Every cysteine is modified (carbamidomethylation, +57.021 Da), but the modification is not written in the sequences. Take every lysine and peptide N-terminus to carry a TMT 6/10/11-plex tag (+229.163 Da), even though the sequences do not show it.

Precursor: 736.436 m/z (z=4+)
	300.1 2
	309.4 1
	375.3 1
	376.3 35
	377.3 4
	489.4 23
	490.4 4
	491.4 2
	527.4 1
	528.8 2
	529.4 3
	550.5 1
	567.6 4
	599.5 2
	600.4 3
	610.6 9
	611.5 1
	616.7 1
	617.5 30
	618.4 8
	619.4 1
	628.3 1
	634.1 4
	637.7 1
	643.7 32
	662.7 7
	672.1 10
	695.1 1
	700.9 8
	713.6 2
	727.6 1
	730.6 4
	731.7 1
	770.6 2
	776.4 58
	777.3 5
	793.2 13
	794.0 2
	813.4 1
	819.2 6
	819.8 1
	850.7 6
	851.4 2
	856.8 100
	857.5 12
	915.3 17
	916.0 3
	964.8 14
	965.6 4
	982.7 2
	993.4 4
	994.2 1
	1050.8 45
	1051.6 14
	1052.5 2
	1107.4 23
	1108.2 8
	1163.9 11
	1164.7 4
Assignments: 376.3 y1 | 377.3 y1 isotope | 489.4 y2 | 490.4 y2 isotope | 600.4 y3-NH3 | 617.5 y3 | 618.4 y3 isotope | 672.1 b8++ | 730.6 y4 | 731.7 y4 isotope | 793.2 b10++ | 850.7 b11++ | 915.3 b12++ | 964.8 b13++ | 993.4 b14++ | 1050.8 b15++ | 1107.4 b16++ | 1163.9 b17++
Ranking:
1. EILDTALKEIDEVGDLLQLK	confident
Chemical formula: C124[13C]12H231N26[15N]3O41; Share of listed intensity explained: 45%; Protein match: Serine palmitoyltransferase 2 (SPTLC2, O15270); Observed mass: 2941.715 Da

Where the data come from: The sample is from Homo sapiens. The enzyme used for digestion was trypsin. The instrument was Orbitrap Fusion Lumos, and the fragmentation method was CID. Fragment masses are of low resolution, good to about 0.5 m/z.